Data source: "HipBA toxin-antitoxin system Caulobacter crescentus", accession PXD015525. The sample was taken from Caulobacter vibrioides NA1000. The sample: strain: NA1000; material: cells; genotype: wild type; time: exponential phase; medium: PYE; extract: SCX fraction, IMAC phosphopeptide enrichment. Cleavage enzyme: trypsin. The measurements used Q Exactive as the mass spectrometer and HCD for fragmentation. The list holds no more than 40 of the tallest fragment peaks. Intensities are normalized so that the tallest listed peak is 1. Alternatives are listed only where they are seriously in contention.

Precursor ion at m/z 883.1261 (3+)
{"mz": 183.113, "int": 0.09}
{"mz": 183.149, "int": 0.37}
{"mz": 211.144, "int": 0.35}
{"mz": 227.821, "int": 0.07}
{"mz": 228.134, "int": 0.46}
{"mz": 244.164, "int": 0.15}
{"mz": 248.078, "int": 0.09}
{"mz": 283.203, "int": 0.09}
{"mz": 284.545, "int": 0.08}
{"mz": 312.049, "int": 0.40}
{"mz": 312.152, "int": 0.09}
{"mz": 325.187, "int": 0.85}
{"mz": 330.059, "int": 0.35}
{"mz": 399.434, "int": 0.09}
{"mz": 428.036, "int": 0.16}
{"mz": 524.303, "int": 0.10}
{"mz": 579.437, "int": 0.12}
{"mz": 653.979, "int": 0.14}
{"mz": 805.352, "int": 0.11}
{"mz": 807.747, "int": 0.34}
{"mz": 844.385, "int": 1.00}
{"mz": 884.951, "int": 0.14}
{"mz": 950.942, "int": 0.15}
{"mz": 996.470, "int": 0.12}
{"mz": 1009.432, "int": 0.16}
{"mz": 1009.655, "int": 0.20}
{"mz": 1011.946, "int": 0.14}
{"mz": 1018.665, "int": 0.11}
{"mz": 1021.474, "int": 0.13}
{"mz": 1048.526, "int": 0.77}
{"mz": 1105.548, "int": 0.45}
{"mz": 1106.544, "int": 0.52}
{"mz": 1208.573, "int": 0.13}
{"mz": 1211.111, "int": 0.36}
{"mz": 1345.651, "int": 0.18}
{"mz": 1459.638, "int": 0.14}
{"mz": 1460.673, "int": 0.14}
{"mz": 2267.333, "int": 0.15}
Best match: INPLNPVDLVIDHSVMVDNFGNPK (prob. 0.90)
Mods: none
Error: +3.4 ppm
Explained intensity: 32%
Bonds covered: 6 of 23
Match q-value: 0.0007
Protein's organism: Caulobacter vibrioides
Precursor neutral mass: 2646.356 Da
Residues whose order the peaks leave open: I1-N2, P6-V15, M16-N22, P23-K24
Matched peaks: y2+ +PK at 244.164, y9+ at 1021.474, y19++ at 1048.526, y20++ +N at 1105.548, b2+ +IN at 228.134, b3+ +P at 325.187, internal PVD at 312.152, internal PVDLV at 524.303